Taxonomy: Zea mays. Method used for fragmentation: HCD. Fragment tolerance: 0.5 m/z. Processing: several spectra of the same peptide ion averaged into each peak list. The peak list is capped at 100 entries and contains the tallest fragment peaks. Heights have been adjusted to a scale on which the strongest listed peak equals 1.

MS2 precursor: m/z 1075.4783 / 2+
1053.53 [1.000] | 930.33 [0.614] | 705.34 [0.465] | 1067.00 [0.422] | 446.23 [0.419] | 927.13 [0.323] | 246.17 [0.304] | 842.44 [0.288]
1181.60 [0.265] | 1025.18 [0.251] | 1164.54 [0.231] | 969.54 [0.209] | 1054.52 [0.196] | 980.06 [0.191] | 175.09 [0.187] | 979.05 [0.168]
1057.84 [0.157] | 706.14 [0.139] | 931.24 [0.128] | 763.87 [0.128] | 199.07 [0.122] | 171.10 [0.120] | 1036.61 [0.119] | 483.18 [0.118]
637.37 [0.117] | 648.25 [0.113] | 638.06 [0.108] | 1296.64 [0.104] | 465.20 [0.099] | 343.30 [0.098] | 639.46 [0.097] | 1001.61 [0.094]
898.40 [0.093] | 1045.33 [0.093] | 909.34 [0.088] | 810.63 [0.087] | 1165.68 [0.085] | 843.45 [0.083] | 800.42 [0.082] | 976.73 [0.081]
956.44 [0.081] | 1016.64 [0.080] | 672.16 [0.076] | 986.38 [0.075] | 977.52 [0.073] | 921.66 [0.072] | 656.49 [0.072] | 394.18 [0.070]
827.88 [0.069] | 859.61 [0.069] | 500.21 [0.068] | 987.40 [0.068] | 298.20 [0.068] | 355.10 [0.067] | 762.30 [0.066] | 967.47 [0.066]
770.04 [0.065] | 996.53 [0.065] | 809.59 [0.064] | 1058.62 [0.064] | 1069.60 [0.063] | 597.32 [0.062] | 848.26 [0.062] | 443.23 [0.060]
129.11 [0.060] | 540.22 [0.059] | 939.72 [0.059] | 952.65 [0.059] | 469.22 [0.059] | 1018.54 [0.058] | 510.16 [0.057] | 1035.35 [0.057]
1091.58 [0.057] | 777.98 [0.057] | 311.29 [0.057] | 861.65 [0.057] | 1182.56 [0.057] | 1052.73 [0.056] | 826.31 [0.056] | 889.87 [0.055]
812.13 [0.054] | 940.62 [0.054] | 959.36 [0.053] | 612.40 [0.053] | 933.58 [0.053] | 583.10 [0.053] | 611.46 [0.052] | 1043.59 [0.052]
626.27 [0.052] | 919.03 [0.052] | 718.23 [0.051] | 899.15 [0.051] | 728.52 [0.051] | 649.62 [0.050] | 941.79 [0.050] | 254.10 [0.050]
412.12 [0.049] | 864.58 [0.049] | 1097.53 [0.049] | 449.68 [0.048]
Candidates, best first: {"TPVGGAQENDQPNHGSDAEAR": "99%"}
PTMs: none
Formula: C85H132N30O36
Backbone bonds with an ion: 16 of 20
Order taken from the database: G5-A6, E8-N9, S16-D17, A18-E19
Annotation: a2 at 171.10 | y1 at 175.09 | b2 at 199.07 | y2 at 246.17 | b3 at 298.20 | b5-H2O at 394.18 | y4 at 446.23 | b6-H2O at 465.20 | b6 at 483.18 | b7 at 611.46 | y6 at 648.25 | y7 at 705.34 | y7 isotope at 706.14 | y8 at 842.44 | y8 isotope at 843.45 | y17++ at 898.40 | y18++ at 927.13 | y9 at 956.44 | b10 at 969.54 | y19++ at 976.73 | y20++ at 1025.18 | y10 at 1053.53 | y10 isotope at 1054.52 | b11 at 1097.53 | y11-NH3 at 1164.54 | y11-NH3 isotope at 1165.68 | y11 at 1181.60 | y11 isotope at 1182.56 | y12 at 1296.64